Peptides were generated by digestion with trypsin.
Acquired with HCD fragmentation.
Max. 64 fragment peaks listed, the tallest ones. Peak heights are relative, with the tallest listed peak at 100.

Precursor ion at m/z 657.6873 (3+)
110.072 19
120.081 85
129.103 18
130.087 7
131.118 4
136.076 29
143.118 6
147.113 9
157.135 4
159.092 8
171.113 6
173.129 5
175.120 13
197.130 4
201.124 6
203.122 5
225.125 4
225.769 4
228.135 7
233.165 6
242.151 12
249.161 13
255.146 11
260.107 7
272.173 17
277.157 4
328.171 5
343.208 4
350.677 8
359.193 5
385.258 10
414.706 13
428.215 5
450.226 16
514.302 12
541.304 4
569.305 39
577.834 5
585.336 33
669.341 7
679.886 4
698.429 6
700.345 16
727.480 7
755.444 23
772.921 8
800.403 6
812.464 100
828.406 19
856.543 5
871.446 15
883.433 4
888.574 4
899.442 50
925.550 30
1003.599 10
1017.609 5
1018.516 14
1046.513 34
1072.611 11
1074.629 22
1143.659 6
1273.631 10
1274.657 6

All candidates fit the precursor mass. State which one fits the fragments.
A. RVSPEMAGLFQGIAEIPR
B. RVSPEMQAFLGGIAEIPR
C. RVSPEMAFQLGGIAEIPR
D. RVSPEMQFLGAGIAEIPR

Answer: B (RVSPEMQAFLGGIAEIPR). Matched ions (b and y): 15 for A, 20 for B, 15 for C and 15 for D.

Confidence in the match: secure
Assigned peaks:
ion	m/z
y8	812.464
b2-NH3++	120.081
b8	899.442
b5	569.305
b9	1046.513
y5	585.336
y9	925.550
y7	755.444
b7	828.406
y2	272.173
b8++	450.226
b6	700.345
a8	871.446
a9	1018.516
y1	175.120
b7++	414.706
internal GIA	242.151
y4	514.302
y10	1072.611
y2-NH3	255.146
b12	1273.631
y3	385.258
b6++	350.677
internal LGG	228.135
internal MQ	260.107
internal LG	171.113
internal LG-CO	143.118
y11	1143.659
b3	343.208